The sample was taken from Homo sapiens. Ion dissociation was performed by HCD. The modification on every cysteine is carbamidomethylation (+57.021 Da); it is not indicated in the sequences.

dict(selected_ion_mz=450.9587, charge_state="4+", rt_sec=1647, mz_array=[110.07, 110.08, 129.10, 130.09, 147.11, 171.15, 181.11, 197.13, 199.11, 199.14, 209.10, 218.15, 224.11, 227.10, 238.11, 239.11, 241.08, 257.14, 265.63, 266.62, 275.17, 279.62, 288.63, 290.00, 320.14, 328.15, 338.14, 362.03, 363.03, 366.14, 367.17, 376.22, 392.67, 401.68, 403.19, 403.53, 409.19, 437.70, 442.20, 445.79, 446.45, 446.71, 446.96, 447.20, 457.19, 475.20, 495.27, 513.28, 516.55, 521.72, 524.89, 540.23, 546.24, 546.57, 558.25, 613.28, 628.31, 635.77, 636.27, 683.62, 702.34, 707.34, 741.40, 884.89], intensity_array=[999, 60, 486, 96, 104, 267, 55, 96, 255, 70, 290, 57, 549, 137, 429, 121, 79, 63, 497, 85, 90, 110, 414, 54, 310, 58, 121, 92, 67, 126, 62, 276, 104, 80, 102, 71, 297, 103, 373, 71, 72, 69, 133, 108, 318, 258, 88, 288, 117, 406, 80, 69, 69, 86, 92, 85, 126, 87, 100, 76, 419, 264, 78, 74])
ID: HAEHTPEEEIDHTGAK (99%)
PTMs: none; Theoretical neutral mass: 1799.8075 Da; Precursor mass error: -1.0 ppm; Taxon: Homo sapiens; Order taken from the database: H1-A2, P6-E7
Annotation: 110.07 is imm H, 129.10 is y1-H2O, 130.09 is y1-NH3, 147.11 is y1, 181.11 is a2, 199.11 is int. TP, 209.10 is b2, 218.15 is y2, 227.10 is int. PE, 238.11 is b4^2, 239.11 is int. HT, 257.14 is y5^2, 275.17 is y3, 279.62 is b5-H2O^2, 288.63 is b5^2, 320.14 is b3-H2O, 328.15 is b6-H2O^2, 338.14 is b3, 367.17 is int. HTGA, 376.22 is y4, 392.67 is b7-H2O^2, 401.68 is b7^2, 409.19 is y11^3, 446.45 is parent-H2O^4, 446.71 is parent-NH3^4, 446.96 is parent-NH3^4 M+1, 457.19 is b4-H2O, 475.20 is b4, 495.27 is y5-H2O, 513.28 is y5, 521.72 is b9-H2O^2, 613.28 is y11^2, 628.31 is y6, 635.77 is b11-H2O^2, 636.27 is b11-H2O^2 M+1, 741.40 is y7